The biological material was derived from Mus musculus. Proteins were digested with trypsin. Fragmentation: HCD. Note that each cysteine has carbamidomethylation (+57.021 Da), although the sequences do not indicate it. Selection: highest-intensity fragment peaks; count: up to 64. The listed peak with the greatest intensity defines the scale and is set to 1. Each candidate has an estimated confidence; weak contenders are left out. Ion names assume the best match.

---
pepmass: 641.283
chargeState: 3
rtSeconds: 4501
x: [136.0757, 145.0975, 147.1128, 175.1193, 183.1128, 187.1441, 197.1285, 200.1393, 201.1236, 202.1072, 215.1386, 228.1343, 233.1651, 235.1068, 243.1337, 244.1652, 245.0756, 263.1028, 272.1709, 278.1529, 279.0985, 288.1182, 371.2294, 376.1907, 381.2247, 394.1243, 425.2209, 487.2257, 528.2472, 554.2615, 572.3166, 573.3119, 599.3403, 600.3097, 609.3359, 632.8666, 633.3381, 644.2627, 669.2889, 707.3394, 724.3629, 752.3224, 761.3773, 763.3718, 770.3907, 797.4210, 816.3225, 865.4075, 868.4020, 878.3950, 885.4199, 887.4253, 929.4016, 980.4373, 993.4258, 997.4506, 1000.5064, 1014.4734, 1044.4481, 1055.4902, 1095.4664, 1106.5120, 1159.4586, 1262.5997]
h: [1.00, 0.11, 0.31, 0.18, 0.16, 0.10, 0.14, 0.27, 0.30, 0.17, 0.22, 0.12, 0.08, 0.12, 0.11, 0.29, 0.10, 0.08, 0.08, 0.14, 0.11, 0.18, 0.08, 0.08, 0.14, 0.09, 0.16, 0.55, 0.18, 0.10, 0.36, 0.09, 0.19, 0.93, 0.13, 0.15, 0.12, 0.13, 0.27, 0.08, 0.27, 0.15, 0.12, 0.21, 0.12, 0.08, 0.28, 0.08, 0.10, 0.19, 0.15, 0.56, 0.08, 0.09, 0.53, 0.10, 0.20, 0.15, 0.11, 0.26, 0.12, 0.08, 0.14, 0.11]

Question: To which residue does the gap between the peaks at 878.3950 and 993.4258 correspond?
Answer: The gap is 115.0308, which matches aspartate (D), residue mass 115.0269.

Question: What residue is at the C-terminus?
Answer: Lysine, K.

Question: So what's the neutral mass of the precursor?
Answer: Result 1920.827 Da; calc: (m/z − 1.00728) × 3.

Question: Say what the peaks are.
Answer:
| m/z | ion |
|---|---|
| 147.11 | y1 |
| 278.15 | y2 |
| 425.22 | y3 |
| 554.26 | y4 |
| 669.29 | y5 |
| 816.32 | y6 |
| 929.40 | y7 |
| 1044.45 | y8 |
| 1159.46 | y9 |
| 487.23 | b4 |
| 600.31 | b5 |
| 763.37 | b6 |
| 878.40 | b7 |
| 993.43 | b8 |
| 1106.51 | b9 |
| 752.32 | y6-CH4SO |
| 865.41 | y7-CH4SO |
| 980.44 | y8-CH4SO |
| 1095.47 | y9-CH4SO |
| 235.11 | b4-H2O²⁺ |
| 572.32 | a5 |
| 245.08 | internal DE |
| 279.10 | internal YD |
| 394.12 | internal YDD |
| 136.08 | imm(Y) |

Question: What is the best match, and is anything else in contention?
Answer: DRSQLYDDLM[Oxidation]DEFMK (prob. 99%)
Likely also present: KIEIDNGDELTADFLYDEVHPK (4+, m/z 641.07): y2 244.17, b3 371.23, y3 381.22, b5 599.34, y5 609.34, y6 724.36, y7 887.43, y8 1000.51, b9 1014.47, y10 1262.60